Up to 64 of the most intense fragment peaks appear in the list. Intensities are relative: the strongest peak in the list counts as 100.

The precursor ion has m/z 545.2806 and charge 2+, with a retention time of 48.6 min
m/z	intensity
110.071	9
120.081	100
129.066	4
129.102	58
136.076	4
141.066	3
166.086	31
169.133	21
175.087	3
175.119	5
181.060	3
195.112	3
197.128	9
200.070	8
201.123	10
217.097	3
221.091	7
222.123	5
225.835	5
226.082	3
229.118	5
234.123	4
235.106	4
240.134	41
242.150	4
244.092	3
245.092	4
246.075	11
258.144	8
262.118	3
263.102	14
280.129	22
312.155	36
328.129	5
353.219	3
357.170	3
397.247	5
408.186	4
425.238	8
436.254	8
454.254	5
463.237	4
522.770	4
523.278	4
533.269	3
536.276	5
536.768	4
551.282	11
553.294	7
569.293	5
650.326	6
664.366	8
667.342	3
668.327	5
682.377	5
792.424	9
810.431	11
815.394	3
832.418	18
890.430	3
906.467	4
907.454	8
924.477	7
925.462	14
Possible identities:
1. EKPVDLQNF [confident, 99%]
Mods: none; Source protein: SWI/SNF complex subunit SMARCC1 (SMARCC1, Q92922); Organism: Homo sapiens; Termini: one end was not made by the enzyme; Order not fixed by the main ion series: E1-K2, P3-D5
Interpreted peaks: imm. F at 120.081; y1+ at 166.086; internal-PV-CO at 169.133; internal-PV at 197.128; internal-DL-CO at 201.123; internal-DL at 229.118; b2-H2O+ at 240.134; internal-LQ at 242.150; b2+ at 258.144; y2-H2O+ at 262.118; y2-NH3+ at 263.102; y2+ at 280.129; internal-PVD at 312.155; y3+ at 408.186; internal-PVDL at 425.238; b4-H2O+ at 436.254; precursor-H2O++ at 536.276; precursor-NH3++ at 536.768; b5-H2O+ at 551.282; internal-PVDLQ at 553.294; b5+ at 569.293; b6-H2O+ at 664.366; internal-PVDLQN at 667.342; b6+ at 682.377; b7-H2O+ at 792.424; b7+ at 810.431; y7-NH3+ at 815.394; y7+ at 832.418; b8-H2O+ at 906.467; b8-NH3+ at 907.454; b8+ at 924.477

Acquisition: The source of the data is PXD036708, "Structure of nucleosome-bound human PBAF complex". Origin (species): Homo sapiens. Proteins were proteolysed with trypsin. MS/MS on Q Exactive, fragmentation by HCD.